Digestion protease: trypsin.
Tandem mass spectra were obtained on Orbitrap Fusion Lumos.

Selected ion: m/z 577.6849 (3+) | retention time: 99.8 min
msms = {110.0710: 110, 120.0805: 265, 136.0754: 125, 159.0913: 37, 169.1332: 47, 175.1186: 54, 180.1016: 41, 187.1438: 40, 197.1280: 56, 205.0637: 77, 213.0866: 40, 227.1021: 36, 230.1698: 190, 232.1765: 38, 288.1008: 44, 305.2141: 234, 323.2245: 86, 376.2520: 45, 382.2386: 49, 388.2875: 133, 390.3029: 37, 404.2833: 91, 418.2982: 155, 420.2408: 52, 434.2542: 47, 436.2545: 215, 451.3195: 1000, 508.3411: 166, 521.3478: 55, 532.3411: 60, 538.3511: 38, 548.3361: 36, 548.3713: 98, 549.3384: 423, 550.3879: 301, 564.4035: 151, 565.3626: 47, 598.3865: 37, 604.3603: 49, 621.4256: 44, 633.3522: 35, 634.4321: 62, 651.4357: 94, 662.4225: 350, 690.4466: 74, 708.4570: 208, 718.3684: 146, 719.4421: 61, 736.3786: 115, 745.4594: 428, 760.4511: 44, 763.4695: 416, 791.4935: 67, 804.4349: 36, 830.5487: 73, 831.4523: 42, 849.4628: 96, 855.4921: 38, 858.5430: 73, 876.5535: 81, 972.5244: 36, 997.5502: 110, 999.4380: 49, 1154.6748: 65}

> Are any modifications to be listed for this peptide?
Yes, namely a TMTpro tag on the N-terminus, oxidation on M6 and a TMTpro tag on K10.

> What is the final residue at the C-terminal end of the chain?
Lysine (K).

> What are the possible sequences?
(+304.21)-MLITIM(+15.99)GTVK(+304.21)
Confidence: confident

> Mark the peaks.
y1 = 451.3195; b4-H2O = 745.4594; b2 = 549.3384; b4 = 763.4695; b3 = 662.4225; y2 = 550.3879; intact tag = 305.2141; b1 = 436.2545; y4 = 708.4570; y3 = 651.4357; b5 = 876.5535; int(M(+15.99)G) = 205.0637; y4-H2O = 690.4466; b5-H2O = 858.5430; y5-CH4SO = 791.4935; a3 = 634.4321; a2 = 521.3478; y5 = 855.4921

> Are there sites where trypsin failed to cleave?
No site was missed.

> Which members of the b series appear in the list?
b1, b2, b3, b4 and b5.

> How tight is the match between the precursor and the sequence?
The calculated value is m/z 577.6850, and the resulting error is -0.2 ppm.

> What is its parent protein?
Galectin-3 (Lgals3, P16110), residues 144 to 153.